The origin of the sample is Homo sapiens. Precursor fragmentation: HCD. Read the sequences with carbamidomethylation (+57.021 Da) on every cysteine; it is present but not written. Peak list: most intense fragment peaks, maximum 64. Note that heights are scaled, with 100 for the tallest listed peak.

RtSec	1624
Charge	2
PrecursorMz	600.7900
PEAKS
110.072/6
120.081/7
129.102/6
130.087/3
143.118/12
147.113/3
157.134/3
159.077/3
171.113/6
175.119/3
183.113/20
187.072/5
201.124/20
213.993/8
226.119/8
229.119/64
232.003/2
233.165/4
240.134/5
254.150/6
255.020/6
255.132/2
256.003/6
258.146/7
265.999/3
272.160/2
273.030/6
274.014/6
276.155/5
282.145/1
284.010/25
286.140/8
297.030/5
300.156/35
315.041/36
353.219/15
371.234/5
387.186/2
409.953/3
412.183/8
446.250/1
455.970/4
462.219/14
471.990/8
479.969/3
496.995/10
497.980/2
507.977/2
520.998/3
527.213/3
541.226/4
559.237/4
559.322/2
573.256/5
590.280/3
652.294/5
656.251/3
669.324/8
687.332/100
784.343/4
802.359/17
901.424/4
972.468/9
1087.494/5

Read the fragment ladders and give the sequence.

Precursor at m/z 600.7900 and 2+, hence neutral mass 1199.565 Da.

The y ladder begins at 19.018 (water plus a proton) and is read from the C-terminus:
y1 147.113: +128.095 = K
y2 276.155: +129.042 = E
y(n) 462.219: +186.064 = a gap that could be W, or A + D, or E + G
y(n) 590.280: +128.061 = Q
y(n) 687.332: +97.052 = P
y(n) 802.359: +115.027 = D
y(n) 901.424: +99.065 = V
y(n) 972.468: +71.044 = A
y(n) 1087.494: +115.026 = D
How far from the last y ion to MH+? 113.08 = L/I

The b ions, taken from the N-terminus, build up from a proton (1.007):
b2 229.119: +228.112 = a gap that could be D + L/I, or E + V, or M + P
b3 300.156: +71.037 = A

Reading, N- to C-terminus: LDAVDPQ{186.064}EK (unresolved stretches are given as masses). Read L as L or I.

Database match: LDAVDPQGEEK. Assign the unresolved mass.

GE accounts for the 186.064 gap (calc. 186.064).
Calculated mass 1199.567 Da; observed 1199.565 Da.

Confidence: 99%
Fragment annotation: y6 (687.332) | b2 (229.119) | b3 (300.156) | a2 (201.124) | y7 (802.359) | y4 (462.219) | internal AV-28 (143.118) | y9 (972.468) | internal PQGE (412.183) | internal PQ (226.119) | internal DAV (286.140) | y6-18 (669.324) | y2-18 (258.146) | internal AV (171.113) | y1-18 (129.102) | y2 (276.155) | internal DA (187.072) | y10 (1087.494) | y5-17 (573.256) | internal PQGEE (541.226) | y7-18 (784.343) | y8 (901.424) | y1-17 (130.087) | y1 (147.113) | y5 (590.280) | internal DA-28 (159.077) | y3-18 (387.186) | a3 (272.160) | b3-18 (282.145)